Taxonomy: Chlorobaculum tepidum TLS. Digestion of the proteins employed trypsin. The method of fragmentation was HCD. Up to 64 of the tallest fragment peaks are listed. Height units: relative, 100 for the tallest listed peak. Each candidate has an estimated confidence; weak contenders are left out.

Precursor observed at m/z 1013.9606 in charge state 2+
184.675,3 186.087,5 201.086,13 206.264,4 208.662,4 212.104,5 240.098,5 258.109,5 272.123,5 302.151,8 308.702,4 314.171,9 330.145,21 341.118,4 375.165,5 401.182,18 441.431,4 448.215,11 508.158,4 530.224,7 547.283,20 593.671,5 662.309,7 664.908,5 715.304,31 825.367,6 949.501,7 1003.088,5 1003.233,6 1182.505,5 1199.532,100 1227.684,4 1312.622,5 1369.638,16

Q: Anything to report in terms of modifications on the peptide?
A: Yes, it bears cyclisation to pyroglutamate on the N-terminus.

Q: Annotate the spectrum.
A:
* 448.215 = y4
* 547.283 = y5 +V
* 662.309 = y6 +D
* 825.367 = y7 +Y
* 1199.532 = y10 +PNY
* 1312.622 = y11 +L
* 1369.638 = y12 +G
* 330.145 = b3 +[Gln->pyro-Glu]-QFA
* 401.182 = b4 +A
* 530.224 = b5 +E
* 715.304 = b7 +QG
* 1182.505 = y10-NH3
* 302.151 = a3
* 186.087 = internal-QG
* 201.086 = internal-AE
* 212.104 = internal-PN
* 240.098 = internal-EQ-H2O
* 258.109 = internal-EQ
* 272.123 = internal-AAE
* 375.165 = internal-PNY

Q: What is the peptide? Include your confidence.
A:
1. [Gln->pyro-Glu]-QFAAEQGLPNYYDVGTDR [very strong]

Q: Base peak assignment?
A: The peak at m/z 1199.532 comes from y10, that is, the last 10 residues (PNYYDVGTDR), charge 1+.

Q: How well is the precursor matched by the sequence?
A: The mass error is -0.1 ppm, as the calculated m/z is 1013.9607.

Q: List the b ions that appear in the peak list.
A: b3, b4, b5 and b7.

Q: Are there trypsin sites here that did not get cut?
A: Count: 0.